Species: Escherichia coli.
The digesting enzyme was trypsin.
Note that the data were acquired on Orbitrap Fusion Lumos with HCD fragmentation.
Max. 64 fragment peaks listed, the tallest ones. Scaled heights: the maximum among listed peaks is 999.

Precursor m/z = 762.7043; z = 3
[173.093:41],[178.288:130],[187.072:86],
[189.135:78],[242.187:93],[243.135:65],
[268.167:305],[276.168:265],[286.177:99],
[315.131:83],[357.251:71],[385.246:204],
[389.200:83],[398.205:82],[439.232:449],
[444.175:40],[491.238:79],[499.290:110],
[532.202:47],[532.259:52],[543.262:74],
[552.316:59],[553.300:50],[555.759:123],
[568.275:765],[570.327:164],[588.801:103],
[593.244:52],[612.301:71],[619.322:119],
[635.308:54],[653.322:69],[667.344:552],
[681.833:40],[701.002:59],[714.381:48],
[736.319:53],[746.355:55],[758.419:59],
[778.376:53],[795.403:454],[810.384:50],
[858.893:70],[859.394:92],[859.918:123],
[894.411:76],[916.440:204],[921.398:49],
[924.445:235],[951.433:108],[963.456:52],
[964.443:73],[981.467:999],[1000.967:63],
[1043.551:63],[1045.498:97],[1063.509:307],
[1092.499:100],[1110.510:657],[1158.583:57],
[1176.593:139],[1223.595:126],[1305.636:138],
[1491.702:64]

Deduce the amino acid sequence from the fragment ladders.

The precursor is at m/z 762.7043, its charge is 3+, and its neutral mass is 2285.091 Da.

y ladder, starting at 19.018 for water plus a proton, read from the C-terminus:
y? 189.135: +170.117 = a gap that could be A + V, or G + L/I
y? 276.168: +87.033 = S
y? 439.232: +163.064 = Y
y? 568.275: +129.043 = E
y? 667.344: +99.069 = V
y? 795.403: +128.059 = Q
y? 924.445: +129.042 = E
y? 981.467: +57.022 = G
y? 1110.510: +129.043 = E
y? 1223.595: +113.085 = L/I
Step from the final y ion to the whole peptide (MH+): 1062.50 = a gap of unknown composition

The b ladder begins at 1.007 (a proton) and is read from the N-terminus:
b2 173.093: +172.086 = a gap that could be A + T
b3 286.177: +113.084 = L/I
b4 385.246: +99.069 = V
b5 499.290: +114.044 = N
b6 570.327: +71.037 = A
b8 714.381: +144.054 = a gap that could be G + S
b10 916.440: +202.059 = a gap that could be A + M, or D + S
b11 1063.509: +147.069 = F
b12 1176.593: +113.084 = L/I
b13 1305.636: +129.043 = E
b? 1491.702: +186.066 = a gap that could be W, or A + D, or E + G

That gives (172.086 Da)LVNA(144.054 Da)(202.059 Da)FLEGEQVEYS(170.117 Da); these steps do not settle the rest. L stands for leucine or isoleucine, which have the same mass.

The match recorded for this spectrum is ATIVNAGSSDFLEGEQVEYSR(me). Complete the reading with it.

172.086 Da is AT, whose residues add up to 172.085.
144.054 Da is GS, whose residues add up to 144.053.
202.059 Da is SD, whose residues add up to 202.059.
170.117 Da is R(me), whose residues add up to 170.117.
Its calculated mass is 2285.081 Da, and the precursor gives 2285.091.

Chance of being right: 0.90
Matched peaks: 189.135 (y1) | 276.168 (y2) | 439.232 (y3) | 568.275 (y4) | 667.344 (y5) | 795.403 (y6) | 398.205 (y6++) | 924.445 (y7) | 981.467 (y8) | 491.238 (y8++) | 1110.510 (y9) | 555.759 (y9++) | 1223.595 (y10) | 612.301 (y10++) | 858.893 (y15++) | 894.411 (y16++) | 951.433 (y17++) | 1000.967 (y18++) | 173.093 (b2) | 286.177 (b3) | 385.246 (b4) | 499.290 (b5) | 570.327 (b6) | 714.381 (b8) | 916.440 (b10) | 1063.509 (b11) | 1176.593 (b12) | 1305.636 (b13) | 1491.702 (b15) | 778.376 (y6-NH3) | 389.200 (y6-H2O++) | 963.456 (y8-H2O) | 964.443 (y8-NH3) | 1092.499 (y9-H2O) | 268.167 (b3-H2O) | 552.316 (b6-H2O) | 553.300 (b6-NH3) | 1045.498 (b11-H2O) | 1158.583 (b12-H2O) | 357.251 (a4) | 187.072 (EG internal) | 243.135 (LE internal) | 315.131 (GEQ internal) | 444.175 (EGEQ internal) | 859.394 (y15++ iso1)